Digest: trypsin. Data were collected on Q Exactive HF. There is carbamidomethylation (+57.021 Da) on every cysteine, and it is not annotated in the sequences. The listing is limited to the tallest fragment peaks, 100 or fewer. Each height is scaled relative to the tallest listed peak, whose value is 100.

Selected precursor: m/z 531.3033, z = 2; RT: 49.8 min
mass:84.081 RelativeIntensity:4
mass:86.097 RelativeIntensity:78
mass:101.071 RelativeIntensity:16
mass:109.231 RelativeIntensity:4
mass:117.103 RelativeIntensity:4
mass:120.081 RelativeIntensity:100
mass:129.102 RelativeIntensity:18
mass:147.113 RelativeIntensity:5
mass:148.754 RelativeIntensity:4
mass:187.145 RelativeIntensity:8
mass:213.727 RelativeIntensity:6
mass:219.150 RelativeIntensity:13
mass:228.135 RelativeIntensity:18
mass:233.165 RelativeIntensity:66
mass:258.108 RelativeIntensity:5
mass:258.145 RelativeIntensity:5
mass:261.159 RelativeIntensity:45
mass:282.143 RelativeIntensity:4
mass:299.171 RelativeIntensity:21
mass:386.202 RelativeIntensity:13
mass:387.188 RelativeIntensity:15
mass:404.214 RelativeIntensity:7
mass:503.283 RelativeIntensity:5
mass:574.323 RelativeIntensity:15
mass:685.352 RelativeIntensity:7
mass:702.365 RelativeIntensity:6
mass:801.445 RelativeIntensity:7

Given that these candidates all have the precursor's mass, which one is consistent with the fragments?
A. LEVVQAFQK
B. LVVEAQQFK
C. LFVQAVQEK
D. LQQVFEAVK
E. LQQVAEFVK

Choice C (LFVQAVQEK).

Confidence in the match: almost certain
Identified fragments:
mz,ion
120.081,imm. F
86.097,imm. L/I
233.165,a2
261.159,b2
299.171,VQA internal
129.102,y1-H2O
228.135,VQ internal
101.071,imm. Q
387.188,y3-NH3
574.323,y5
386.202,y3-H2O
685.352,y6-NH3
801.445,y7
404.214,y3
258.145,y2-H2O
147.113,y1
258.108,QE internal
503.283,y4
84.081,imm. K-NH3